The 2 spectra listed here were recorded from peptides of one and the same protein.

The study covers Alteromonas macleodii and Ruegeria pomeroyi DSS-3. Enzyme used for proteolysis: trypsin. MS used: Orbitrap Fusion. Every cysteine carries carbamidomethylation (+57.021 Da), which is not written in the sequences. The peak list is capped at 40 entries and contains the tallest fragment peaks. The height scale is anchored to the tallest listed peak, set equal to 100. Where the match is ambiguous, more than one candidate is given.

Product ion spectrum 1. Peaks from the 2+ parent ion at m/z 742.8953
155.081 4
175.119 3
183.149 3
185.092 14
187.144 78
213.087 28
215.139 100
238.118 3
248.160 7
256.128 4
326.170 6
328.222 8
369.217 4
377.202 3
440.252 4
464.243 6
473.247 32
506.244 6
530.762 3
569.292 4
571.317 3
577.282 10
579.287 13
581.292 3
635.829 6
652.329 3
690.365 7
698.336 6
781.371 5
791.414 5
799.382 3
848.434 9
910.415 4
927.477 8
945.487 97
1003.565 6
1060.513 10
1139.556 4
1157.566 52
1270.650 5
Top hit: TLLPDPGTLAEETK, near certain, 99%
Ions assigned:
155.081: internal PG
185.092: internal PD-CO
187.144: a2
213.087: internal PD
215.139: b2
238.118: internal PGT-H2O
248.160: y2
256.128: internal PGT
326.170: internal LPD
328.222: b3
377.202: y3
440.252: internal PGTLA
464.243: y9-H2O^2
473.247: y9^2
506.244: y4
530.762: y10^2
569.292: internal PGTLAE
577.282: y5
579.287: y11^2
581.292: internal PDPGTL
635.829: y12^2
690.365: y6
791.414: y7
848.434: y8
927.477: y9-H2O
945.487: y9
1060.513: y10
1139.556: y11-H2O
1157.566: y11
1270.650: y12

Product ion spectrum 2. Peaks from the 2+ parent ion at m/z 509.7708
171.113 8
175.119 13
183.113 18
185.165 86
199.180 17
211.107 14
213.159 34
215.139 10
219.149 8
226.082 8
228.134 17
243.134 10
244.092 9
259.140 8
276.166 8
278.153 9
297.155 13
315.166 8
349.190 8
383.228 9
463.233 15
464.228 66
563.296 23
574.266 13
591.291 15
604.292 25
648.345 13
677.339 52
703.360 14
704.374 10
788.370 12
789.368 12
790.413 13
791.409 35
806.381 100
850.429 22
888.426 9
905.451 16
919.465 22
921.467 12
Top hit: VLENVGMTR, near certain, 99%
Ions assigned:
175.119: y1
185.165: a2
213.159: b2
215.139: internal LE-CO
226.082: internal EN-H2O
243.134: internal LE
244.092: internal EN
259.140: y2-NH3
276.166: y2
464.228: y4
563.296: y5
677.339: y6
788.370: y7-H2O
789.368: y7-H2O M+1
806.381: y7
919.465: y8
Probable second peptide in the scan: LNSLQNAMK [z=2] - b2 228.134, y2 278.153, b3 315.166, y3 349.190, y4 463.233, y5 591.291, y6 704.374, y7 791.409, y8 905.451

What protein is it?
Saccharopine dehydrogenase (SPO0601, Q5LVU4, Ruegeria pomeroyi).

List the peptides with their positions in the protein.
VLENVGMTR (263-271), TLLPDPGTLAEETK (290-303).

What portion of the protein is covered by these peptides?
23 out of 403 residues (6%).